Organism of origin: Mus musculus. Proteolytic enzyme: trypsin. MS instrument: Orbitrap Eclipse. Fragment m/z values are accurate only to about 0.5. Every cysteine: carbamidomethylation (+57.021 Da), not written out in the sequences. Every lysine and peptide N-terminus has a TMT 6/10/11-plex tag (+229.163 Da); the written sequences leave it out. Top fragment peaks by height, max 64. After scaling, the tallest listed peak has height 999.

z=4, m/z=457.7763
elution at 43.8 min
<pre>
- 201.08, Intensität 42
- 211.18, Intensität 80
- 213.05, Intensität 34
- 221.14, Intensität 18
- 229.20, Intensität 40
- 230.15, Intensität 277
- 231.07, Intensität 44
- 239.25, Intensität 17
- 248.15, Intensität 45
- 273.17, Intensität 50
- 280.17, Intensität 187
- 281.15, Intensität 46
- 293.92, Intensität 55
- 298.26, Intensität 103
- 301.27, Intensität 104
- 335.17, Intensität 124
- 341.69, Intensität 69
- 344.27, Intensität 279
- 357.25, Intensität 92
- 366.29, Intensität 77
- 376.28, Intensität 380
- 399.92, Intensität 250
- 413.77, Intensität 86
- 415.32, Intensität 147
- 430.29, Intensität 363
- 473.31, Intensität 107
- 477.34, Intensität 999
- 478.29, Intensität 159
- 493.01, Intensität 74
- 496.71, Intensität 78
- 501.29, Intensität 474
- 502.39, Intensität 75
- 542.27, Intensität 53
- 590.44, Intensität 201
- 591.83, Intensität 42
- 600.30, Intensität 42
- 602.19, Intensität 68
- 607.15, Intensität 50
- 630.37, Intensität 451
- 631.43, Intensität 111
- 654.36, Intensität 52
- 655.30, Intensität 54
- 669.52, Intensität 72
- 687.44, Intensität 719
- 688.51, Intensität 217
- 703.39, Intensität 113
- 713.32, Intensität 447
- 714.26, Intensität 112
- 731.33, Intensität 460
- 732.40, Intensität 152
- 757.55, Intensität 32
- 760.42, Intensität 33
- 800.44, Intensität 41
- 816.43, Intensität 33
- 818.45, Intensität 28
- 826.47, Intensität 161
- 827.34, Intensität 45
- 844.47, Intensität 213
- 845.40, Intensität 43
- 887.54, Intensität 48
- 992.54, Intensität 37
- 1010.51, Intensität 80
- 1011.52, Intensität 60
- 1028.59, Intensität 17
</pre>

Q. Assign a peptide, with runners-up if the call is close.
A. AEAETLPSLPITK
Conf.: 99%
Alternative assignments: nothing close

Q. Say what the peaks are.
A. 273.17 = a1+, 301.27 = b1+, 344.27 = y4++, 376.28 = y1+, 413.77 = b6-H2O++, 430.29 = b2+, 473.31 = a3+, 477.34 = y2+, 478.29 = y2+ 13C, 493.01 = y7++, 501.29 = b3+, 502.39 = b3+ 13C, 590.44 = y3+, 630.37 = b4+, 631.43 = b4+ 13C, 669.52 = y4-H2O+, 687.44 = y4+, 688.51 = y4+ 13C, 703.39 = a5+, 713.32 = b5-H2O+, 714.26 = b5-H2O+ 13C, 731.33 = b5+, 732.40 = b5+ 13C, 800.44 = y5+, 826.47 = b6-H2O+, 827.34 = b6-H2O+ 13C, 844.47 = b6+, 845.40 = b6+ 13C, 887.54 = y6+, 1010.51 = b8-H2O+, 1011.52 = b8-H2O+ 13C, 1028.59 = b8+

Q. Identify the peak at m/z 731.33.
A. Identity of m/z 731.33: b5+ - the first 5 residues (AEAET), charge 1+.